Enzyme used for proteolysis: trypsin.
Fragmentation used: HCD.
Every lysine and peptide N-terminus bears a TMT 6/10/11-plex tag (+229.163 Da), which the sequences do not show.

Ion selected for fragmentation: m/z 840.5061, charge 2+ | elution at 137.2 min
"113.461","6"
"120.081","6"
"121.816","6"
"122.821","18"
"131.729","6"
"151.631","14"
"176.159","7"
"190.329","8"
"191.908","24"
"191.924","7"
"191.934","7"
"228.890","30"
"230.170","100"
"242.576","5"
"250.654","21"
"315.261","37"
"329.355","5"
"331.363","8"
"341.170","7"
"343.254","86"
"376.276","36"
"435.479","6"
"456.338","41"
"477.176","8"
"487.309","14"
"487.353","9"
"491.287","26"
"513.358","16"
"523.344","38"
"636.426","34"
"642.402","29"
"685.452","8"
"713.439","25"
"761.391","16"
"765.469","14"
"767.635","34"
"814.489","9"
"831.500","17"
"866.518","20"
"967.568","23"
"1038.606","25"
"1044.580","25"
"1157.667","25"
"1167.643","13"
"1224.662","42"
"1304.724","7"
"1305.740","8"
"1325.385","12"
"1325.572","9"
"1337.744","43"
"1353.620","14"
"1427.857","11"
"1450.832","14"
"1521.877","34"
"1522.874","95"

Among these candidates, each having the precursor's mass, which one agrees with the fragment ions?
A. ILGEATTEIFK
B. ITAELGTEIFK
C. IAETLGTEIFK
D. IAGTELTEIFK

A. b and y ions matched: 19 for A, 11 for B, 11 for C and 11 for D.

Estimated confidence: 0.99
Peaks accounted for:
120.081 Imm-F
230.170 whole tag
315.261 a1
343.254 b1
376.276 y1
456.338 b2
513.358 b3
523.344 y2
636.426 y3
642.402 b4
713.439 b5
765.469 y4
814.489 b6
831.500 precursor-H2O^2+
866.518 y5
967.568 y6
1038.606 y7
1044.580 b8
1157.667 b9
1167.643 y8
1224.662 y9
1304.724 b10
1337.744 y10